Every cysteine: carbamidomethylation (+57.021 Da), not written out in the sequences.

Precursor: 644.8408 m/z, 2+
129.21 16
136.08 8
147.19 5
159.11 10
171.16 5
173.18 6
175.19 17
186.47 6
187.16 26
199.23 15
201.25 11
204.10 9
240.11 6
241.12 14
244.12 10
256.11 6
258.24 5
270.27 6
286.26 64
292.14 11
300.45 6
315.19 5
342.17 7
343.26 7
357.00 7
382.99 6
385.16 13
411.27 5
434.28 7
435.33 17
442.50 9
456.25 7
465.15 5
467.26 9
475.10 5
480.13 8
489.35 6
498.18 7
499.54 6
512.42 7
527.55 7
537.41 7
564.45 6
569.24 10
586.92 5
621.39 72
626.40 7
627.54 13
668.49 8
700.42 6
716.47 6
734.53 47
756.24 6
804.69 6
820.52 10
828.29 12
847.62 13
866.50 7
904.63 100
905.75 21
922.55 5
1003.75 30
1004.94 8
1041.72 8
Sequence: GEVVGLIGESGSGK
P(correct): 99%
Modified residues: none
Theoretical neutral mass: 1287.6670 Da
Precursor error: +0.0 ppm
Explained intensity: 60%
Bonds covered: 10 of 13
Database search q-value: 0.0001
Protein match: Peptide ABC transporter, ATP-binding protein (DR_1567, Q9RU28)
Position in protein: 64-77
Species: Deinococcus radiodurans
Order not shown by the fragments: G1-E2, S10-S12
Ions assigned:
129.21,y1-H2O
147.19,y1
159.11,a2
187.16,b2
204.10,y2
258.24,a3
286.26,b3
385.16,b4
435.33,y5
442.50,b5
527.55,a6
537.41,b6-H2O
564.45,y6
621.39,y7
668.49,b7
716.47,y8-H2O
734.53,y8
847.62,y9
904.63,y10
905.75,y10 isotope
1003.75,y11
1004.94,y11 isotope

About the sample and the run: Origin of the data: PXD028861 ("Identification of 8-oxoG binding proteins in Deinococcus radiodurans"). The analysed material came from Deinococcus radiodurans R1 = ATCC 13939 = DSM 20539. The proteins were cleaved with trypsin. Fragmentation | HCD. Fragments were measured at unit resolution, so match them within 0.5 m/z.